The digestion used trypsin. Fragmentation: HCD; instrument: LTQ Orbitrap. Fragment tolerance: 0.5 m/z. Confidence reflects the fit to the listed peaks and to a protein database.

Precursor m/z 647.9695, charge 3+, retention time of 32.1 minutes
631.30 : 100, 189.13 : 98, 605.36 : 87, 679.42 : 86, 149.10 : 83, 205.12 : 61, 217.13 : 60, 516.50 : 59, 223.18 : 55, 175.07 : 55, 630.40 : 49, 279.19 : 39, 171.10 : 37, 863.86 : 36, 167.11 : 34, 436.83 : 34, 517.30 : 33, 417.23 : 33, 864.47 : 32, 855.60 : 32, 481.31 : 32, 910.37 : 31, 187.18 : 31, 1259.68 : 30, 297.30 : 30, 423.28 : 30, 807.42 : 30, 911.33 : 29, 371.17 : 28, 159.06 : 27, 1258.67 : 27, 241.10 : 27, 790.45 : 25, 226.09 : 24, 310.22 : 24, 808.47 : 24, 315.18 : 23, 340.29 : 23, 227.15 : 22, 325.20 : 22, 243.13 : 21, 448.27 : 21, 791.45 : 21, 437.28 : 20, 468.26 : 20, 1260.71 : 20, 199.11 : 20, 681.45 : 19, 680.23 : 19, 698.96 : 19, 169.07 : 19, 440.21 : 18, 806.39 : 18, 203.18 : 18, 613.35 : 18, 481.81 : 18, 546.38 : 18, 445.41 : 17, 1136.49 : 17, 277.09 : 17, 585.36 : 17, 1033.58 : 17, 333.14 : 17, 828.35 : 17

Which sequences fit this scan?
SEDSQHPEPQQYVLER
Conf.: 0.99

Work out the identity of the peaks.
175.07  y1
189.13  a2
199.11  b2-H2O
217.13  b2
340.29  y5++
417.23  y3
468.26  y7++
516.50  y4 or y8++
679.42  y5
680.23  y5 M+1
790.45  y6-NH3
806.39  y13++
807.42  y6
863.86  y14++
910.37  b8
1258.67  y10